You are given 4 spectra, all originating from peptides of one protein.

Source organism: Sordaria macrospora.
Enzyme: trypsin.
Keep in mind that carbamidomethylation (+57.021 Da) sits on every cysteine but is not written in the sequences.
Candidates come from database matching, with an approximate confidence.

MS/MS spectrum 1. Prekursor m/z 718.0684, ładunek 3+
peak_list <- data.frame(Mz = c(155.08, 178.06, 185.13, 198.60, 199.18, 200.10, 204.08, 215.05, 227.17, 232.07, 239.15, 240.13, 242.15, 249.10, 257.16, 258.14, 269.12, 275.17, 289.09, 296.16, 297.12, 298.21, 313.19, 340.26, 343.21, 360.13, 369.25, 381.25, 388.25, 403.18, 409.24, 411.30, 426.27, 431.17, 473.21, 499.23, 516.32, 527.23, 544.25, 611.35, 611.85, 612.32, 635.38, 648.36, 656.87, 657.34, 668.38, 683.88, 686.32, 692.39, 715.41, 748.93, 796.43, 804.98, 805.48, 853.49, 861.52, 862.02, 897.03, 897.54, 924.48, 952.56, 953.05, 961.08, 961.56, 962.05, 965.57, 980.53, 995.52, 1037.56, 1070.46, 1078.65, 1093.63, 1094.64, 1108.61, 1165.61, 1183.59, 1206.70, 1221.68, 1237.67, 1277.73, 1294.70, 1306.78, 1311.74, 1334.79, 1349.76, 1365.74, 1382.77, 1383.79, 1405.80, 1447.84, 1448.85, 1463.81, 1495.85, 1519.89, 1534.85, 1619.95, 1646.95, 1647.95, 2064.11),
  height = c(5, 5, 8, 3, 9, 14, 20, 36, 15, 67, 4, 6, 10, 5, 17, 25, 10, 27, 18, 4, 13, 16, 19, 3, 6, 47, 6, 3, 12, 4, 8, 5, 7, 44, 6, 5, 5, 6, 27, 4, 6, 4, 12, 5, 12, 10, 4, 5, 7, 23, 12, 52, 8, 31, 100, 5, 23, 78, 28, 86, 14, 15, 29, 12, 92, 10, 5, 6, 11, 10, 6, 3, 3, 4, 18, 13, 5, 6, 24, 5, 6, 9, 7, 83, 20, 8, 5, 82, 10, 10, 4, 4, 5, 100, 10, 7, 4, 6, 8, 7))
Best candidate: ACQALILAPTRELAQQIQK
Chance of being right: 99%
Peak labels:
m/z 275.17: y2 +QK
m/z 388.25: y3 +I
m/z 516.32: y4 +Q
m/z 715.41: y6 +AQ
m/z 1311.74: y11
m/z 1382.77: y12 +A
m/z 1495.85: y13 +L
m/z 804.98: y14^2 +I
m/z 861.52: y15^2 +L
m/z 897.03: y16^2 +A
m/z 961.08: y17^2 +Q
m/z 232.07: b2 +AC
m/z 360.13: b3 +Q
m/z 431.17: b4 +A
m/z 544.25: b5 +L
m/z 657.34: b6 +I
m/z 257.16: y2-H2O
m/z 258.14: y2-NH3
m/z 1294.70: y11-NH3
m/z 1365.74: y12-NH3
m/z 952.56: y17-NH3^2
m/z 2064.11: y18-NH3
m/z 527.23: b5-NH3
m/z 204.08: a2
m/z 403.18: a4
m/z 298.21: internal ALI
m/z 313.19: internal QAL
m/z 340.26: internal LIL
m/z 411.30: internal ALIL
m/z 426.27: internal QALI

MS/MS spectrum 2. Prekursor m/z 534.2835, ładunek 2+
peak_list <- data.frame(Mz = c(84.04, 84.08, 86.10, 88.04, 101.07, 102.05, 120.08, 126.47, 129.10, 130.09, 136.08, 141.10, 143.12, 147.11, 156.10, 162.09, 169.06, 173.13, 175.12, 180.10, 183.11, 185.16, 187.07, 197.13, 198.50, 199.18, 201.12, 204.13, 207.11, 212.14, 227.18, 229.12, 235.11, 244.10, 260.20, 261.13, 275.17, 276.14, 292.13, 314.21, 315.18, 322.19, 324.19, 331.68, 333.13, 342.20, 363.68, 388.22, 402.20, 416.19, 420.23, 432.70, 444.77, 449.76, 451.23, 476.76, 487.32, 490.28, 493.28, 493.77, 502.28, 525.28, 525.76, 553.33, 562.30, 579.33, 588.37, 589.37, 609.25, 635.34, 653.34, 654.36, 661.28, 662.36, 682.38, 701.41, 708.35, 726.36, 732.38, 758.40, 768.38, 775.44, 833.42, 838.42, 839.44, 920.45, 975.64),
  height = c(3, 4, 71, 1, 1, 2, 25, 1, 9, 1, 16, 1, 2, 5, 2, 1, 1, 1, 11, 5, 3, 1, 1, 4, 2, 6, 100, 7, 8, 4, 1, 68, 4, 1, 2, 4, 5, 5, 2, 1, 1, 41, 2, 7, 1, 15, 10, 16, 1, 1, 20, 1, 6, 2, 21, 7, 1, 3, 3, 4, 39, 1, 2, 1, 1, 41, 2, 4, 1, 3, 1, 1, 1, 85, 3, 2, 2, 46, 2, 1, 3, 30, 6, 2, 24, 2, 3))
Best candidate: DLIM[Oxidation]KEFR
Chance of being right: 99%
Peak labels:
m/z 175.12: y1 +R
m/z 322.19: y2 +F
m/z 451.23: y3 +E
m/z 579.33: y4 +K
m/z 726.36: y5 +M[Oxidation]
m/z 363.68: y5^2
m/z 839.44: y6 +I
m/z 420.23: y6^2
m/z 476.76: y7^2 +L
m/z 229.12: b2 +DL
m/z 342.20: b3 +I
m/z 662.36: y5-CH4SO
m/z 708.35: y5-H2O
m/z 331.68: y5-CH4SO^2
m/z 775.44: y6-CH4SO
m/z 388.22: y6-CH4SO^2
m/z 444.77: y7-CH4SO^2
m/z 324.19: b3-H2O
m/z 682.38: b6-CH4SO
m/z 88.04: a1
m/z 201.12: a2
m/z 314.21: a3
m/z 502.28: p-CH4SO^2
m/z 525.28: p-H2O^2
m/z 525.76: p-NH3^2
m/z 199.18: internal LI-CO
m/z 227.18: internal LI
m/z 261.13: internal IM[Oxidation]
m/z 276.14: internal M[Oxidation]K
m/z 84.04: Imm-E-H2O
m/z 84.08: Imm-K-NH3
m/z 86.10: Imm-L/I
m/z 102.05: Imm-E
m/z 120.08: Imm-F

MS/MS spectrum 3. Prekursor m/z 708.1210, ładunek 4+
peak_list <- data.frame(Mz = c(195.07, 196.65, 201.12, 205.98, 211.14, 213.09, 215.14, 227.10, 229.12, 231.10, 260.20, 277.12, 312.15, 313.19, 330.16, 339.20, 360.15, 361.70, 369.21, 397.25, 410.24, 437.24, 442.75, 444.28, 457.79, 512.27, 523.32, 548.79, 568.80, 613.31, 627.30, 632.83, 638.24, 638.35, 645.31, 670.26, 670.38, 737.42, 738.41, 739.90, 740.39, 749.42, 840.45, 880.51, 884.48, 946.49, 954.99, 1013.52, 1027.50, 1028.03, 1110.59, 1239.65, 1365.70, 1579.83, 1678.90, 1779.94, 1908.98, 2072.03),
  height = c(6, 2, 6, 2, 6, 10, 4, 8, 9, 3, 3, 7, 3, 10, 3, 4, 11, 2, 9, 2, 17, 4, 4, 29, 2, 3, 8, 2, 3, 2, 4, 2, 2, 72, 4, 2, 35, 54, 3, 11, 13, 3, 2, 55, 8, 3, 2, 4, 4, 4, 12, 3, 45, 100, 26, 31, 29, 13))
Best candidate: LDTLSDLYETVTITQAVIFCNTRR
Chance of being right: 90%
Peak labels:
m/z 568.80: y9^2
m/z 632.83: y10^2 +Q
m/z 1365.70: y11 +T
m/z 739.90: y12^2 +I
m/z 1579.83: y13 +T
m/z 1678.90: y14 +V
m/z 1779.94: y15 +T
m/z 1908.98: y16 +E
m/z 954.99: y16^2
m/z 2072.03: y17 +Y
m/z 229.12: b2 +LD
m/z 330.16: b3 +T
m/z 645.31: b6 +LSD
m/z 946.49: y16-NH3^2
m/z 1028.03: y17-NH3^2
m/z 312.15: b3-H2O
m/z 512.27: b5-H2O
m/z 627.30: b6-H2O
m/z 740.39: b7-H2O
m/z 201.12: a2
m/z 213.09: internal ET-H2O
m/z 215.14: internal TL
m/z 231.10: internal ET

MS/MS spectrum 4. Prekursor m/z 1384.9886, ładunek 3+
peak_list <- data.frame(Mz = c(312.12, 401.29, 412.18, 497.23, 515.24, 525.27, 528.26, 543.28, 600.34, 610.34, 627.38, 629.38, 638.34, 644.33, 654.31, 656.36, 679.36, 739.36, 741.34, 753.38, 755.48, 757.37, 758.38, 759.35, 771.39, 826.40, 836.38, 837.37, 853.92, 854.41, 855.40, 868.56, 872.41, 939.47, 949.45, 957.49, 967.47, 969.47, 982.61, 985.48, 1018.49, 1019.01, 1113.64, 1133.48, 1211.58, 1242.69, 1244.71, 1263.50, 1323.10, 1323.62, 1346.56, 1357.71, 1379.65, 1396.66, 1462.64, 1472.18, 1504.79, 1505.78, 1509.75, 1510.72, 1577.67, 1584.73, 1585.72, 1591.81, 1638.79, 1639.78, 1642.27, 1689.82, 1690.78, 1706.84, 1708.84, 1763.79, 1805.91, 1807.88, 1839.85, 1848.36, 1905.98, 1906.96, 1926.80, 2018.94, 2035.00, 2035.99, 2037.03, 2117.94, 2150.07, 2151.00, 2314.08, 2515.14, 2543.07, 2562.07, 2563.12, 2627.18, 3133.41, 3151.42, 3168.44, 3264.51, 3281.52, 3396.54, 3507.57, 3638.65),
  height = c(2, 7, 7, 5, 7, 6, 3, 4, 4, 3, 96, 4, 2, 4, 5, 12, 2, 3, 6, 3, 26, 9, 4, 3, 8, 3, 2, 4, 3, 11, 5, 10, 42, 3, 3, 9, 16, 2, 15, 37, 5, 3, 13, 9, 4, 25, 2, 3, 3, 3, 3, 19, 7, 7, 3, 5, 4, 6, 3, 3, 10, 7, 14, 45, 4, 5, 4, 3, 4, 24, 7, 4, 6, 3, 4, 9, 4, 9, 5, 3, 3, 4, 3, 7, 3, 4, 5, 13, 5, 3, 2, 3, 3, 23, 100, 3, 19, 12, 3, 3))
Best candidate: [Acetyl]-ATDKGLEDIPEGQIESNYDETVDSFDEMNLKPELLR
Chance of being right: 99%
Peak labels:
m/z 401.29: y3 +LLR
m/z 627.38: y5 +PE
m/z 755.48: y6 +K
m/z 868.56: y7 +L
m/z 982.61: y8 +N
m/z 1113.64: y9 +M
m/z 1242.69: y10 +E
m/z 1357.71: y11 +D
m/z 679.36: y11^2
m/z 1504.79: y12 +F
m/z 1591.81: y13 +S
m/z 1706.84: y14 +D
m/z 853.92: y14^2
m/z 1805.91: y15 +V
m/z 1906.96: y16 +T
m/z 2035.99: y17 +E
m/z 1018.49: y17^2
m/z 2151.00: y18 +D
m/z 2314.08: y19 +Y
m/z 2515.14: y21 +SN
m/z 3168.44: y27
m/z 1584.73: y27^2
m/z 3281.52: y28 +I
m/z 3396.54: y29 +D
m/z 3638.65: y31 +LE
m/z 1848.36: y32^2 +G
m/z 515.24: b5
m/z 757.37: b7 +LE
m/z 872.41: b8 +D
m/z 985.48: b9 +I
m/z 1211.58: b11 +PE
m/z 1396.66: b13 +GQ
m/z 1509.75: b14 +I
m/z 1638.79: b15 +E
m/z 1839.85: b17 +SN
m/z 2117.94: b19 +YD
m/z 1763.79: b31^2
m/z 1689.82: y14-NH3
m/z 2018.94: y17-NH3
m/z 2627.18: y22-NH3
m/z 3151.42: y27-NH3
m/z 3264.51: y28-NH3
m/z 3507.57: y30-H2O
m/z 312.12: b3-H2O
m/z 497.23: b5-H2O
m/z 739.36: b7-H2O
m/z 967.47: b9-H2O
m/z 1379.65: b13-NH3
m/z 854.41: b16-H2O^2
m/z 1577.67: b28-NH3^2
m/z 957.49: a9
m/z 412.18: internal PEGQ
m/z 525.27: internal PEGQI
m/z 654.31: internal PEGQIE
m/z 1639.78: b15+i

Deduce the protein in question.
ATP-dependent RNA helicase eIF4A (SMACR_00367, A0A8S8ZRD4).

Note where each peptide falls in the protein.
ATDKGLEDIPEGQIESNYDETVDSFDEMNLKPELLR (2-37), ACQALILAPTRELAQQIQK (92-110), LDTLSDLYETVTITQAVIFCNTRR (251-274), DLIMKEFR (303-310).

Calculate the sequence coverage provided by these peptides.
87 of 397 amino acid residues (22%).